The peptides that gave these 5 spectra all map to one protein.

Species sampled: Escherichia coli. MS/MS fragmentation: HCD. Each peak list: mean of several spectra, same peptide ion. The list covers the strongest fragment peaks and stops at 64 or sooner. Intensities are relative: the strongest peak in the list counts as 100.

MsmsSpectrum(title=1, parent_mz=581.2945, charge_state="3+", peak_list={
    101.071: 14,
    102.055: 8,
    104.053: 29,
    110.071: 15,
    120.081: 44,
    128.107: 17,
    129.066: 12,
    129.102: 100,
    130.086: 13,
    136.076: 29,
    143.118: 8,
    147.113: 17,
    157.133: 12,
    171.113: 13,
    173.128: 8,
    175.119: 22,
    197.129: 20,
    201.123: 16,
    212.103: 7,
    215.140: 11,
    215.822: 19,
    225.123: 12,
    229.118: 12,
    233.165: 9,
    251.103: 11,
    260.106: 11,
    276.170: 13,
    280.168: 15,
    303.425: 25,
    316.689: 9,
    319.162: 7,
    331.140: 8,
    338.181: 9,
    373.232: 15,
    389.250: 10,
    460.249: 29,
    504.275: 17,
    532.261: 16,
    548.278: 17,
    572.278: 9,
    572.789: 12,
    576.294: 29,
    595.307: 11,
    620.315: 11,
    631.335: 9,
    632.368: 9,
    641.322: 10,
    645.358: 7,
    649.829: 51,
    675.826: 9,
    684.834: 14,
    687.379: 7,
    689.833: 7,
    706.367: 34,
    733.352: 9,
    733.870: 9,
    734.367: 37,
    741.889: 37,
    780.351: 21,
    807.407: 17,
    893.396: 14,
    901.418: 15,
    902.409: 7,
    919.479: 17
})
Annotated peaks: 175.119 y1 +R, 280.168 y4++ +ERV, 576.294 y9++, 649.829 y10++ +F, 706.367 y11++ +L, 741.889 y12++ +A, 807.407 y13++ +M, 129.066 b2 +GA, 260.106 b3 +M, 331.140 b4 +A, 101.071 a2, 102.055 E immonium, 104.053 M immonium, 120.081 F immonium, 136.076 Y immonium
First choice: GAMALFGEKYDERVR
Certainty: 0.99
Other possibilities: -

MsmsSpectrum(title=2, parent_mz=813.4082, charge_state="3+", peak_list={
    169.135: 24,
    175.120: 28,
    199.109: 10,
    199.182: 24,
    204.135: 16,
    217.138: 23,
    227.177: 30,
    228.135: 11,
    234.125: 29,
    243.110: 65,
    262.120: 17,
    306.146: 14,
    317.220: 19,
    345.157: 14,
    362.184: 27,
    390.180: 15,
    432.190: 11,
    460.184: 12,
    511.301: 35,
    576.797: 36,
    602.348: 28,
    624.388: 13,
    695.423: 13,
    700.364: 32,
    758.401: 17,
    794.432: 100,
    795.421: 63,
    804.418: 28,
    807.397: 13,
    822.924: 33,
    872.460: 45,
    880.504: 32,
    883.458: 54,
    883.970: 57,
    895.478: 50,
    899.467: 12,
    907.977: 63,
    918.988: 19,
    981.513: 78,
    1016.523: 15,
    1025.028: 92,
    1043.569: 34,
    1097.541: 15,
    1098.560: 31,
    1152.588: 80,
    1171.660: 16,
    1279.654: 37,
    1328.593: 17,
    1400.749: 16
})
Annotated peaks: 204.135 y2 +GK, 317.220 y3 +I, 511.301 y5 +GH, 624.388 y6 +I, 695.423 y7 +A, 880.504 y9 +GQ, 1043.569 y10 +Y, 1171.660 y11 +K, 758.401 y14++ +DTQ, 822.924 y15++ +E, 872.460 y16++ +V, 907.977 y17++ +A, 981.513 y18++ +F, 1025.028 y19++ +S, 1098.560 y20++ +F, 243.110 b3 +GAN, 390.180 b4 +F, 899.467 y17-NH3++, 1016.523 y19-NH3++, 460.184 b5-NH3, 362.184 a4, 234.125 int NF-CO, 262.120 int NF, 306.146 int SFA
First choice: GANFSFAVEDTQKYGQAIGHIGK
Certainty: 0.99
Other possibilities: -

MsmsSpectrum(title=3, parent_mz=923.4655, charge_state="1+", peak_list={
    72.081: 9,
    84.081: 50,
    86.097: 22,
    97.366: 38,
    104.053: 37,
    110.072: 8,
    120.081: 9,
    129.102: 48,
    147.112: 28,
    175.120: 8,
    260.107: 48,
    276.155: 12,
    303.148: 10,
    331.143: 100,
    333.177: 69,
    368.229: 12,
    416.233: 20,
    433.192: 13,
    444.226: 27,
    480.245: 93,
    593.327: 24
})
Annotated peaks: 147.112 y1 +K, 276.155 y2 +E, 333.177 y3 +G, 480.245 y4 +F, 593.327 y5 +L, 260.107 b3 +GAM, 331.143 b4 +A, 444.226 b5 +L, 129.102 y1-H2O, 303.148 a4, 416.233 a5, 84.081 K-NH3 immonium, 86.097 L/I immonium, 104.053 M immonium, 120.081 F immonium
First choice: GAMALFGEK
Certainty: 0.99
Other possibilities: -

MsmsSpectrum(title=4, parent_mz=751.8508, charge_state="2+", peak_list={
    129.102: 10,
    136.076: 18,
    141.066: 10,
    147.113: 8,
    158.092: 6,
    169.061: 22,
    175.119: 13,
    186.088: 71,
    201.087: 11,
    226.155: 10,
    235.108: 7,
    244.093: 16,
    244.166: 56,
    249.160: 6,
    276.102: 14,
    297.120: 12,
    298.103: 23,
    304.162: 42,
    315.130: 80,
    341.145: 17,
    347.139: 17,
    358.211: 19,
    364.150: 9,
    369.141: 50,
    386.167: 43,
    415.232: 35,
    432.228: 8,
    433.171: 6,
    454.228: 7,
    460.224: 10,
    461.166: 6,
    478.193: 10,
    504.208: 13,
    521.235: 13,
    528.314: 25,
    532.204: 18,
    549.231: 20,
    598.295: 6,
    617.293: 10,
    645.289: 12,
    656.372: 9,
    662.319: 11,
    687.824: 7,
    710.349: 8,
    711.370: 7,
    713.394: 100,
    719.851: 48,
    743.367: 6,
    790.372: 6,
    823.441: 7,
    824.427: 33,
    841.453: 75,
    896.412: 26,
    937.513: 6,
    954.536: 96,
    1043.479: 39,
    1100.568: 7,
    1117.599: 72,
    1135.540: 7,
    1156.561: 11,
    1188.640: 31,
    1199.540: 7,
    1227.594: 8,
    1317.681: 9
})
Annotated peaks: 175.119 y1 +R, 304.162 y2 +E, 710.349 y5 +KYD, 896.412 y7 +GE, 1043.479 y8 +F, 1156.561 y9 +L, 1227.594 y10 +A, 687.824 y11++ +M(+15.99), 276.102 b3 +GAM(+15.99), 347.139 b4 +A, 460.224 b5 +L, 1199.540 b11, 158.092 y1-NH3, 1135.540 b11-CH4SO, 432.228 a5, 719.851 parent-CH4SO++, 136.076 Y immonium
First choice: GAM(+15.99)ALFGEKYDER
Certainty: 0.99
Other possibilities: -

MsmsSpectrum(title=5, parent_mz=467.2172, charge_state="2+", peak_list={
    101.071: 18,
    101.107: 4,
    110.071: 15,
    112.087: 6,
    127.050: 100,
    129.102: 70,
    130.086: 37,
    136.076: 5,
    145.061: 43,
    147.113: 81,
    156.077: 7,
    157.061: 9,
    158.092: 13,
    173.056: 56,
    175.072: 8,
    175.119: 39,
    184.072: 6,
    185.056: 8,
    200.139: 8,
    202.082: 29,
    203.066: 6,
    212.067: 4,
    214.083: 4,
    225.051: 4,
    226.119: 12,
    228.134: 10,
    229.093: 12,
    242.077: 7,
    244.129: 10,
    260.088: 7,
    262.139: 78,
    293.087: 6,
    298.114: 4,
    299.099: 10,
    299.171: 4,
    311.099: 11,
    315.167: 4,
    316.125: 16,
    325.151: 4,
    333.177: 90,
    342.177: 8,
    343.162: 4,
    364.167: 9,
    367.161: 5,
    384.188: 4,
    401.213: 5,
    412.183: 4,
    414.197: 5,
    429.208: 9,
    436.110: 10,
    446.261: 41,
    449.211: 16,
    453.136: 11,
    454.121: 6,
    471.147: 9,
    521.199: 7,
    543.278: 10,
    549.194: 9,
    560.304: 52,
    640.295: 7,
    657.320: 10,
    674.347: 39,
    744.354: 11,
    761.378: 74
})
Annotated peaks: 147.113 y1 +K, 262.139 y2 +D, 333.177 y3 +A, 446.261 y4 +L, 560.304 y5 +N, 674.347 y6 +N, 761.378 y7 +S, 173.056 b2 +GD, 260.088 b3 +S, 129.102 y1-H2O, 130.086 y1-NH3, 244.129 y2-H2O, 315.167 y3-H2O, 543.278 y5-NH3, 657.320 y6-NH3, 744.354 y7-NH3, 242.077 b3-H2O, 471.147 b5-NH3, 145.061 a2, 175.072 int DS-CO, 184.072 int SN-H2O, 185.056 int DS-H2O, 200.139 int NL-CO, 202.082 int SN, 203.066 int DS, 228.134 int NL, 229.093 int NN, 298.114 int SNN-H2O, 299.171 int NLA, 316.125 int SNN, 342.177 int NNL, 414.197 int NLAD, 429.208 int SNNL, 101.107 K immonium
First choice: GDSNNLADK
Certainty: 0.99
Other possibilities: -

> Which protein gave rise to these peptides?
Alanine--tRNA ligase (alaS, P00957).

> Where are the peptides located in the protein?
GANFSFAVEDTQKYGQAIGHIGK (514-536), GAMALFGEK (640-648), GAMALFGEKYDER (640-652), GAMALFGEKYDERVR (640-654), GDSNNLADK (723-731).

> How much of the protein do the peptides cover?
Coverage: 47 of 876 residues, 5%.